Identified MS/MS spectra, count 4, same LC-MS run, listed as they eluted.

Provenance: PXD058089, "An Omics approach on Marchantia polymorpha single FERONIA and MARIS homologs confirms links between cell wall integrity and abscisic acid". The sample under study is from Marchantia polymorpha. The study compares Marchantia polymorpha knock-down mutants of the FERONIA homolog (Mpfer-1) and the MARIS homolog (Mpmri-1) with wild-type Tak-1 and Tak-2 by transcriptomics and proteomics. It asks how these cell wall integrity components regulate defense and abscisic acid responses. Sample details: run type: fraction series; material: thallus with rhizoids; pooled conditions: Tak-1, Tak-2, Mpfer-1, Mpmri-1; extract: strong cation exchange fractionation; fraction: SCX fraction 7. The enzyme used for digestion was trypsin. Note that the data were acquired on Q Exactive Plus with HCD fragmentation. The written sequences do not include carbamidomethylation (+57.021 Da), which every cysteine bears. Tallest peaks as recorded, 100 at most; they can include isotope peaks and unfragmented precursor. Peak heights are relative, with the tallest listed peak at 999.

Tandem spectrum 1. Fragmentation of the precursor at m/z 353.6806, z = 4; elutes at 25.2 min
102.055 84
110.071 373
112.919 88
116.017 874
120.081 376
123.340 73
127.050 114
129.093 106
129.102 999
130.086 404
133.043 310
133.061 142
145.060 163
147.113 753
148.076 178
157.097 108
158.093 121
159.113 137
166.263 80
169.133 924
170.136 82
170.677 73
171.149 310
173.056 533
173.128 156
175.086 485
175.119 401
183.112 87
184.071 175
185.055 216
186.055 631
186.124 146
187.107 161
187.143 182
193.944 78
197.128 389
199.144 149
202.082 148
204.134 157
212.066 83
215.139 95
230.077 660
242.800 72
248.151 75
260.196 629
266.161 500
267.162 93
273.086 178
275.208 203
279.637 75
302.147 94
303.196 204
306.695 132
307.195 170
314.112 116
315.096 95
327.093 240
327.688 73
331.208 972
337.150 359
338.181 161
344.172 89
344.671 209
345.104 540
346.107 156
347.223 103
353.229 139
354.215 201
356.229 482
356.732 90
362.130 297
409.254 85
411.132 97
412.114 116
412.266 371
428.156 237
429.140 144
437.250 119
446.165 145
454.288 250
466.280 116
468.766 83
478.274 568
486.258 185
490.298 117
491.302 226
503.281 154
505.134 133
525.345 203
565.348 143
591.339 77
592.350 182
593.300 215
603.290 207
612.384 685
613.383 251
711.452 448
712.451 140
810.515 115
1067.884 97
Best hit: DGGDCPVVSIHKK
ID confidence: 99%
Error: +0.5 ppm; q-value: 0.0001; Protein match: Tubby C-terminal domain-containing protein (AXG93_3040s1160, A0A176VZR2)
Fragment ions:
mz,ion
147.11,y1+
275.21,y2+
412.27,y3+
612.38,y5+
306.70,y5++
711.45,y6+
356.23,y6++
810.52,y7+
454.29,y8++
303.20,y8+++
173.06,b2+
230.08,b3+
345.10,b4+
505.13,b5+
129.10,y1-H2O+
130.09,y1-NH3+
347.22,y6-H2O++
212.07,b3-H2O+
327.09,b4-H2O+
145.06,a2+
202.08,a3+
338.18,int SIH
437.25,int VSIH
466.28,int SIHK
110.07,imm H
133.04,imm C(cam)
346.11,b4+ M+1
356.73,y6++ M+1
613.38,y5+ M+1
712.45,y6+ M+1

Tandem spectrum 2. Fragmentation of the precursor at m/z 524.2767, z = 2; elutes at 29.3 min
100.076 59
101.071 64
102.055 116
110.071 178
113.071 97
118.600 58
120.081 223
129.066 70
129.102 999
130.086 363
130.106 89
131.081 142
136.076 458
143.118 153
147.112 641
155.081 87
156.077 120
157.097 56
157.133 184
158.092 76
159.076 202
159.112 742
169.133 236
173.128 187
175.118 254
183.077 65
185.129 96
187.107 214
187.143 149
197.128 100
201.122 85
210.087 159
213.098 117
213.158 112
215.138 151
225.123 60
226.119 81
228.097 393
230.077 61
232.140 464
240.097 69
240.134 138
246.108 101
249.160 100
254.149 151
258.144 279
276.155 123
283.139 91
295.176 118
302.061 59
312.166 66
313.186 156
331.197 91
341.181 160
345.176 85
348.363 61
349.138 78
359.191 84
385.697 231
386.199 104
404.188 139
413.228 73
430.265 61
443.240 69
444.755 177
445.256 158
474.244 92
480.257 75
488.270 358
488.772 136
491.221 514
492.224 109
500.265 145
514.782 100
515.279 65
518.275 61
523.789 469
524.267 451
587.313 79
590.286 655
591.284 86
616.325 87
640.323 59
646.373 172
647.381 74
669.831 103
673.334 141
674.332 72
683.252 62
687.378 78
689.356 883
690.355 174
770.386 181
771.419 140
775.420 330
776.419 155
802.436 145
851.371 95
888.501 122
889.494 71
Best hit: GSTIVVSGDGR
ID confidence: 99%
Error: +3.1 ppm; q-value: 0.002
Fragment ions:
mz,ion
175.12,y1+
232.14,y2+
404.19,y4+
491.22,y5+
590.29,y6+
689.36,y7+
802.44,y8+
246.11,b3+
359.19,b4+
158.09,y1-NH3+
443.24,y9-H2O++
228.10,b3-H2O+
341.18,b4-H2O+
331.20,a4+
230.08,int GDG
492.22,y5+ M+1
591.28,y6+ M+1
690.36,y7+ M+1

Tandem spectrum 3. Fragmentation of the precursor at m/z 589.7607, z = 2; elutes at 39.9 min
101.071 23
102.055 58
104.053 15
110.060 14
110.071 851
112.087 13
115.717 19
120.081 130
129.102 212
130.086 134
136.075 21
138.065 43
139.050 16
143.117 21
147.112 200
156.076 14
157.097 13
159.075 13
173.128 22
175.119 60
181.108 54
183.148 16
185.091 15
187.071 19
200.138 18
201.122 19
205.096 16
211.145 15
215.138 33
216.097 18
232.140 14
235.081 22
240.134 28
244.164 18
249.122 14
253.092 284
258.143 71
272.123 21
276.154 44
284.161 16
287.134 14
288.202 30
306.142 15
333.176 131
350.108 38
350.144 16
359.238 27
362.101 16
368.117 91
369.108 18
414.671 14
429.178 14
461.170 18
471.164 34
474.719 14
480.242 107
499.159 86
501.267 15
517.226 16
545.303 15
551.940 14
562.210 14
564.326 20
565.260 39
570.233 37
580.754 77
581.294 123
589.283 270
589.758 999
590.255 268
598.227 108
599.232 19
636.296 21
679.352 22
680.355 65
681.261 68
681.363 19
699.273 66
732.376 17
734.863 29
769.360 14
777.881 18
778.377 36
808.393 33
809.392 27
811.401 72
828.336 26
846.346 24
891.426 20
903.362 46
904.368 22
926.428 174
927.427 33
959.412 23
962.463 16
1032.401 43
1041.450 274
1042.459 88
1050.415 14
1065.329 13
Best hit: HDDMVTFGEK
ID confidence: 99%
Error: -0.4 ppm; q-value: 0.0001
Fragment ions:
mz,ion
147.11,y1+
276.15,y2+
333.18,y3+
480.24,y4+
581.29,y5+
680.36,y6+
811.40,y7+
926.43,y8+
1041.45,y9+
253.09,b2+
368.12,b3+
499.16,b4+
598.23,b5+
699.27,b6+
350.14,b6++
846.35,b7+
903.36,b8+
1032.40,b9+
129.10,y1-H2O+
130.09,y1-NH3+
258.14,y2-H2O+
235.08,b2-H2O+
350.11,b3-H2O+
681.26,b6-H2O+
828.34,b7-H2O+
414.67,b7-H2O++
471.16,a4+
570.23,a5+
580.75,p-H2O++
589.76,p++
159.08,int GE-CO
173.13,int VT-CO
187.07,int GE
201.12,int VT
205.10,int FG
249.12,int TF
306.14,int TFG
362.10,int DDM
461.17,int DDMV
102.06,imm E
104.05,imm M
110.07,imm H
120.08,imm F
590.26,p++ M+1
599.23,b5+ M+1
681.36,y6+ M+1
904.37,b8+ M+1
927.43,y8+ M+1
1042.46,y9+ M+1

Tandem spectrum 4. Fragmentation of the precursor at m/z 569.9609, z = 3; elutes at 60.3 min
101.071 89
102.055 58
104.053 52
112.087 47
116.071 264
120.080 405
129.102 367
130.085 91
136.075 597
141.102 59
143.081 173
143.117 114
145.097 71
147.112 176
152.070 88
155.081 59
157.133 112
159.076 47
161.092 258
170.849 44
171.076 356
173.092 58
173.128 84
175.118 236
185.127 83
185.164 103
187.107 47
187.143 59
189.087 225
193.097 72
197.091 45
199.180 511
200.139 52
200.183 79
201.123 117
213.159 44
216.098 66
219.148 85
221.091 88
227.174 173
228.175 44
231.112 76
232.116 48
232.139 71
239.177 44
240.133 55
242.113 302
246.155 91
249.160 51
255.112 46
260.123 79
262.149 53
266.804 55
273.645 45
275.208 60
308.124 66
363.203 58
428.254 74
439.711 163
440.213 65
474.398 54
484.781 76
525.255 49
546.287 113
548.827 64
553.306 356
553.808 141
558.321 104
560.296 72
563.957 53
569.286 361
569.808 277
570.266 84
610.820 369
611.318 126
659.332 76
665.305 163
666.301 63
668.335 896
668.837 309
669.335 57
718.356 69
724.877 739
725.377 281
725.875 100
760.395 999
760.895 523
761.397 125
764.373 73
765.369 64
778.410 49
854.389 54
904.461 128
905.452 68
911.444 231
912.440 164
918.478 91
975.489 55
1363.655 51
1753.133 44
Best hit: STALDDSYASVGPIRR
ID confidence: 90%
Error: +1.2 ppm; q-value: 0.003
Fragment ions:
mz,ion
175.12,y1+
553.31,y10++
610.82,y11++
668.34,y12++
724.88,y13++
760.40,y14++
189.09,b2+
260.12,b3+
659.33,y12-H2O++
171.08,b2-H2O+
242.11,b3-H2O+
161.09,a2+
563.96,p-H2O+++
145.10,int TA-CO
155.08,int GP
157.13,int AL-CO
159.08,int AS
173.09,int TA
185.13,int AL
187.11,int SV
112.09,imm R-NH3
136.08,imm Y
553.81,y10++ M+1
611.32,y11++ M+1
668.84,y12++ M+1
669.34,y12++ M+2
725.38,y13++ M+1
725.88,y13++ M+2
760.90,y14++ M+1
761.40,y14++ M+2